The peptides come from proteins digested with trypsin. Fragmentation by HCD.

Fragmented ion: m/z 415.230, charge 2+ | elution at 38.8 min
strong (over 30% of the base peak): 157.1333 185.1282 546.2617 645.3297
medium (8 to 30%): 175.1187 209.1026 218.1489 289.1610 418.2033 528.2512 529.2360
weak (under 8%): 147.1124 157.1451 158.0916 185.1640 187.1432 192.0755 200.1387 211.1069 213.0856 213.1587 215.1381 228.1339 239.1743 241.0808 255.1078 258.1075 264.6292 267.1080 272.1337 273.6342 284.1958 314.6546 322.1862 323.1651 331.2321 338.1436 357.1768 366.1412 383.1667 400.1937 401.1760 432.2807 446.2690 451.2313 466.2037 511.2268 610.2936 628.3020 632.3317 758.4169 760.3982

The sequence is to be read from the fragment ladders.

Neutral mass 828.445 Da (precursor m/z 415.230, 2+).

The y ladder begins at 19.018 (water plus a proton) and is read from the C-terminus:
y1 175.1187: +156.1009 = R
y2 289.1610: +114.0423 = N
y3 418.2033: +129.0423 = E
y4 546.2617: +128.0584 = Q
y5 645.3297: +99.0680 = V
y6 758.4169: +113.0872 = L/I
Gap between the last y ion and the whole peptide (MH+): 71.04 = A

The b ladder begins at 1.007 (a proton) and is read from the N-terminus:
b2 185.1282: +184.1209 = a gap that fits A + L/I (order open)
b3 284.1958: +99.0676 = V

The match is the peptide ALVQENR. Its calculated mass is 828.445 Da. Telling L from I takes more than these masses.

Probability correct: 99%
Annotation: [(645.3297, "y_5"), (546.2617, "y_4"), (157.1333, "a_2"), (185.1282, "b_2"), (418.2033, "y_3"), (289.1610, "y_2"), (529.2360, "y_4-NH3"), (175.1187, "y_1"), (528.2512, "y_4-H2O"), (185.1640, "internal LV-CO"), (228.1339, "internal VQ"), (628.3020, "y_5-NH3"), (272.1337, "y_2-NH3"), (264.6292, "y_4-H2O²⁺"), (401.1760, "y_3-NH3"), (323.1651, "y_5²⁺"), (758.4169, "y_6"), (284.1958, "b_3"), (400.1937, "y_3-H2O"), (258.1075, "internal QE"), (213.1587, "internal LV"), (273.6342, "y_4²⁺"), (158.0916, "y_1-NH3"), (314.6546, "y_5-NH3²⁺"), (200.1387, "internal VQ-CO"), (357.1768, "internal VQE")]